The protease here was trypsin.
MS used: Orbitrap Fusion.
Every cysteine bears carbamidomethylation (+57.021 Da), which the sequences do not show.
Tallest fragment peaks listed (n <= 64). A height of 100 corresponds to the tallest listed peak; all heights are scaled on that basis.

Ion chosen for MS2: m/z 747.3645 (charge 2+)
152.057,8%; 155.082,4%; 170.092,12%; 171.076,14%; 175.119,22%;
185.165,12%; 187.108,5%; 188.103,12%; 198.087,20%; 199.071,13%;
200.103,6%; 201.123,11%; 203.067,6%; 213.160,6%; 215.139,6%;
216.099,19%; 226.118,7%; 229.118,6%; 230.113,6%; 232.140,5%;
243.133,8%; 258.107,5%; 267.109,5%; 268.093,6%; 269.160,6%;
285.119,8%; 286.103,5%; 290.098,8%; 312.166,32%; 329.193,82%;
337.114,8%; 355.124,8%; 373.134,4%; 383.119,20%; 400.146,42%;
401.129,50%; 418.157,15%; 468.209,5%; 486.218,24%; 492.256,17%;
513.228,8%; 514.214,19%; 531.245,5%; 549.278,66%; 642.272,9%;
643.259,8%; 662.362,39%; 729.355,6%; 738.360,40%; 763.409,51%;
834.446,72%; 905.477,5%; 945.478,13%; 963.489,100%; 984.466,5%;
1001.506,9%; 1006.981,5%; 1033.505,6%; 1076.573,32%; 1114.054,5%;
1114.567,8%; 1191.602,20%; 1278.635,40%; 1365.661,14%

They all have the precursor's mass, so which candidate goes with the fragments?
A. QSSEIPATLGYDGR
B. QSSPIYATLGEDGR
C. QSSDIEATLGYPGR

QSSDIEATLGYPGR, choice C.

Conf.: 99%
Ions assigned:
155.08,int(PG)
175.12,y1
188.10,a2
198.09,b2-18
199.07,b2-17
201.12,int(DI-28)
203.07,int(SD)
215.14,int(TL)
216.10,b2
229.12,int(DI)
232.14,y2
243.13,int(IE)
285.12,b3-18
286.10,b3-17
290.10,int(SSD)
312.17,y3-17
329.19,y3
400.15,b4-18
401.13,b4-17
418.16,b4
492.26,y4
513.23,b5-18
514.21,b5-17
531.25,b5
549.28,y5
642.27,b6-18
643.26,b6-17
662.36,y6
738.36,precursor-18^2
763.41,y7
834.45,y8
945.48,y9-18
963.49,y9
984.47,b10-18
1076.57,y10
1191.60,y11
1278.64,y12
1365.66,y13